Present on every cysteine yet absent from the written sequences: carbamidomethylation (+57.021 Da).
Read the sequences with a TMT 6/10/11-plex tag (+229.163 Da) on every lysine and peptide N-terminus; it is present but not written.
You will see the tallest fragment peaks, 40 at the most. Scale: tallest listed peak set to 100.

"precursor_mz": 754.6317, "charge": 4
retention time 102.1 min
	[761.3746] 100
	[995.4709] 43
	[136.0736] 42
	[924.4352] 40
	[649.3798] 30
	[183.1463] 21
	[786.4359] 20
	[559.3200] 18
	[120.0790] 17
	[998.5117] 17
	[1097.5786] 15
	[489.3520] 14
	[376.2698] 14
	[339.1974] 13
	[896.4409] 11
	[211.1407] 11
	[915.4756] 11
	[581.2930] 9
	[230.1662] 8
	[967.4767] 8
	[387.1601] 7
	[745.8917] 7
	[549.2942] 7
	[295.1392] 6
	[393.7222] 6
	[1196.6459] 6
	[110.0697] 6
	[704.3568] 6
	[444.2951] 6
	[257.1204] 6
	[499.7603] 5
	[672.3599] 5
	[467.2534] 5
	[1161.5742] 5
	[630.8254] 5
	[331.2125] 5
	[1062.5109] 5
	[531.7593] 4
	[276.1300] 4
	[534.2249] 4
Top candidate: TLDSDYAPLQQFFVVM[+15.9949]EHCLK (confidence 99%)
Precursor error: -10.3 ppm
Bonds covered: 15 of 20
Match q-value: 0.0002
Neutral mass: 3014.498 Da
Order taken from the database: S4-D5, P8-F12
Assigned peaks: [(761.3746, "b5"), (995.4709, "b7"), (136.0736, "immonium Y"), (924.4352, "b6"), (649.3798, "y3"), (183.1463, "int PL-CO"), (786.4359, "y4"), (559.3200, "b3"), (120.0790, "immonium F"), (998.5117, "y6-CH4SO"), (1097.5786, "y7-CH4SO"), (489.3520, "y2"), (376.2698, "y1"), (339.1974, "int PLQ"), (896.4409, "a6"), (211.1407, "int PL"), (915.4756, "y5"), (581.2930, "y7++"), (230.1662, "whole tag"), (967.4767, "a7"), (549.2942, "y7-CH4SO++"), (295.1392, "int FF"), (393.7222, "y4++"), (1196.6459, "y8-CH4SO"), (110.0697, "immonium H"), (704.3568, "y9++"), (444.2951, "b2"), (257.1204, "int QQ"), (499.7603, "y6-CH4SO++"), (672.3599, "y9-CH4SO++"), (467.2534, "int PLQQ"), (1161.5742, "y7"), (630.8254, "y8++"), (331.2125, "b1"), (1062.5109, "y6"), (531.7593, "y6++"), (276.1300, "int QF")]

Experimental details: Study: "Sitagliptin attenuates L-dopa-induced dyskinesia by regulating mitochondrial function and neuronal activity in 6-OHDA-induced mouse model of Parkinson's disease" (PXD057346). The sample originates from Mus musculus. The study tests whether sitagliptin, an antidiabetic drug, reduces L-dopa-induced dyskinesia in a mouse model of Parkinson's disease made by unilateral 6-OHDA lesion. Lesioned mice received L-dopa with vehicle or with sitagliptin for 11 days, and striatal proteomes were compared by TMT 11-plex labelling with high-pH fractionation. Sample details: run type: fraction series; material: striatum; mixed conditions: vehicle + L-dopa and sitagliptin + L-dopa; fraction: fraction 11. The protease used was trypsin. Fragmentation was carried out by HCD, with Orbitrap Exploris 240 as the instrument.